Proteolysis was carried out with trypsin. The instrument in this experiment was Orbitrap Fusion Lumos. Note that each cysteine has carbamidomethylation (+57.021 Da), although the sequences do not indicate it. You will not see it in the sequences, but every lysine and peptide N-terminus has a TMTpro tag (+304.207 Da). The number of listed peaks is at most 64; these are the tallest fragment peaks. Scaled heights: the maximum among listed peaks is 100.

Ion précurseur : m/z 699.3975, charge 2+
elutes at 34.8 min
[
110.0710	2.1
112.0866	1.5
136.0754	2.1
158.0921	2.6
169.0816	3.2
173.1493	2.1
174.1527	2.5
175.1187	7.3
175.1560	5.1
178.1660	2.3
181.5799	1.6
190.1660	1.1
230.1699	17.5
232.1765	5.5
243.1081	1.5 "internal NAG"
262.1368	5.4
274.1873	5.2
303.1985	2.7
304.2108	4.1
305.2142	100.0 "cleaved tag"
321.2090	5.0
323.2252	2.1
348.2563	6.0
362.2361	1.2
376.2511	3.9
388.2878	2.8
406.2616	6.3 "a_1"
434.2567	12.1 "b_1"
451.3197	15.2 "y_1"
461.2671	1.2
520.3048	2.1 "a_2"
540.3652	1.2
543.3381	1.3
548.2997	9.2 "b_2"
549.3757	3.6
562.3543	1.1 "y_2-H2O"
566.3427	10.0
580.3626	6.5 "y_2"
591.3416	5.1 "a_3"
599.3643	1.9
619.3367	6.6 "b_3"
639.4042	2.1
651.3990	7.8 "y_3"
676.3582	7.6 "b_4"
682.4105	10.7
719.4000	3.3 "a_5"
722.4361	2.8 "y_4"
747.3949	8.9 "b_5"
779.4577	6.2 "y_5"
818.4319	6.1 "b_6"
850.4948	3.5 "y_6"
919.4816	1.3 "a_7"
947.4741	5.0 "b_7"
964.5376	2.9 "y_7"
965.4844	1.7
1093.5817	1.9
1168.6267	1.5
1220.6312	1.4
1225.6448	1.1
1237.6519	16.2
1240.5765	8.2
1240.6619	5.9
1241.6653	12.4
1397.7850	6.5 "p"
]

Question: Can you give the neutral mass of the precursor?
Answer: 1396.780 Da, calculated as (m/z − 1.00728) × 2.

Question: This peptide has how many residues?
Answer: The peptide is 8 residues long.

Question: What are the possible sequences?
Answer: ENAGAAEK [99%]

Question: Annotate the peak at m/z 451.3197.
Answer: m/z 451.3197 is labelled y_1, which refers to the last residue (K), charge 1+.

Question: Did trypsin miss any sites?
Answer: None present.

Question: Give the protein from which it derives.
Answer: Insulin-like growth factor 2 mRNA-binding protein 1 (Igf2bp1, O88477), residues 235 to 242.

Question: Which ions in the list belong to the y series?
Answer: y1, y2, y3, y4, y5, y6 and y7.